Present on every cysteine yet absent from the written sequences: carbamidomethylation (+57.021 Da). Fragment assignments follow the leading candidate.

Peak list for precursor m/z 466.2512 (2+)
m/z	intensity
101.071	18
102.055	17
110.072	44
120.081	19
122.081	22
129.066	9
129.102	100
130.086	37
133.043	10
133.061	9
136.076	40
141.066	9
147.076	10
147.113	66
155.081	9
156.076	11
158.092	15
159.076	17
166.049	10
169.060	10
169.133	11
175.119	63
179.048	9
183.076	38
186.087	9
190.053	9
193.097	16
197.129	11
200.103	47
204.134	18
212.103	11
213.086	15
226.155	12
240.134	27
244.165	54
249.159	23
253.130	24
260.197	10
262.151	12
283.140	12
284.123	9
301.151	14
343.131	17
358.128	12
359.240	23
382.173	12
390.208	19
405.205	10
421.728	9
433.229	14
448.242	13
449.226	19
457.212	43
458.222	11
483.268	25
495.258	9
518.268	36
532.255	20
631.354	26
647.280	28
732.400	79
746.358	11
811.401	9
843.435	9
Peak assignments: y1 = 175.12 | y2 = 262.15 | y3 = 390.21 | y4 = 518.27 | y5 = 631.35 | y6 = 732.40 | b2 = 200.10 | b3 = 301.15 | y1-17 = 158.09 | y7-17 = 843.44 | y7-18^2+ = 421.73 | b2-17 = 183.08 | b3-18 = 283.14 | b3-17 = 284.12 | immonium Q = 101.07
Ranking:
#1 AQTLQQSR (confidence 0.99)
Modifications: none
Elemental formula: C37H66N14O14
Calculated mass: 930.4883 Da
Explained intensity: 29%
Bonds covered: 6 of 7

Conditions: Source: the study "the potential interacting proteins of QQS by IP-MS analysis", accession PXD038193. The sample derives from Arabidopsis thaliana. Experimental condition: material: anthers; time: flower stage 12-15; genotype: QQS overexpression (35S:QQS-GFP); extract: anti-GFP immunoprecipitation. Proteolysis was carried out with trypsin. For these measurements the instrument was LTQ and fragmentation was done by HCD.